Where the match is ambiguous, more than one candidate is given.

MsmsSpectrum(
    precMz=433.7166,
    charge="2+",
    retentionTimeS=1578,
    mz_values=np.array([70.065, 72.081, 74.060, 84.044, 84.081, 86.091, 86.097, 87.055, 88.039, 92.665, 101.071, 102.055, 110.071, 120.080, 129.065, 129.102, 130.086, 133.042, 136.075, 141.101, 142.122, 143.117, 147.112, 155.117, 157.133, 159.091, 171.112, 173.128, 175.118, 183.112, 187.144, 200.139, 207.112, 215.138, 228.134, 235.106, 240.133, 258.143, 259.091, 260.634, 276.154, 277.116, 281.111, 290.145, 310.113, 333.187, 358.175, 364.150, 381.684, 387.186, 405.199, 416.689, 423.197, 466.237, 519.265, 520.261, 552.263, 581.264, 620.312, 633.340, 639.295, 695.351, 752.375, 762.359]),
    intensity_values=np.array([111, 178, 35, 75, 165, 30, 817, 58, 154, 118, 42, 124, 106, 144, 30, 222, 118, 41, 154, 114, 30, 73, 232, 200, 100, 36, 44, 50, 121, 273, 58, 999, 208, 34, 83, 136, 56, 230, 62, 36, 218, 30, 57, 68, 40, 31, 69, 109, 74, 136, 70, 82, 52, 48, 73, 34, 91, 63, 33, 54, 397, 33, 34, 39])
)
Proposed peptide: NISFEEK (prob. 99%)
Modified residues: none
Formula: C38H59N9O14
Monoisotopic mass: 865.4181 Da
Error: +0.6 ppm
Share of listed intensity explained: 61%
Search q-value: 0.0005
Source protein: Alpha-2-macroglobulin-like protein 1 (A2ML1, A8K2U0)
Protein positions: 104-110
Cleavage: one end was not made by the enzyme
Assignments:
84.044 imm. E-18
84.081 imm. K-17
86.097 imm. L/I
87.055 a1
102.055 imm. E
120.080 imm. F
129.102 y1-18
130.086 y1-17
147.112 y1
200.139 a2
207.112 int(SF-28)
228.134 b2
235.106 int(SF)
258.143 y2-18
259.091 int(EE)
276.154 y2
277.116 int(FE)
364.150 int(SFE)
387.186 y3-18
405.199 y3
552.263 y4
639.295 y5
752.375 y6

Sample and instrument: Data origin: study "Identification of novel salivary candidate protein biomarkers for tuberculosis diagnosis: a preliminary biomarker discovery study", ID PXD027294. Sample species: Homo sapiens. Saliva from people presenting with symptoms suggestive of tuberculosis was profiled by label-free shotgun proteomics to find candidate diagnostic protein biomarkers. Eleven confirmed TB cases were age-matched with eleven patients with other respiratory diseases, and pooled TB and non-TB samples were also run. Sample conditions: material: saliva. The protease used was trypsin. MS/MS on Q Exactive, fragmentation by HCD.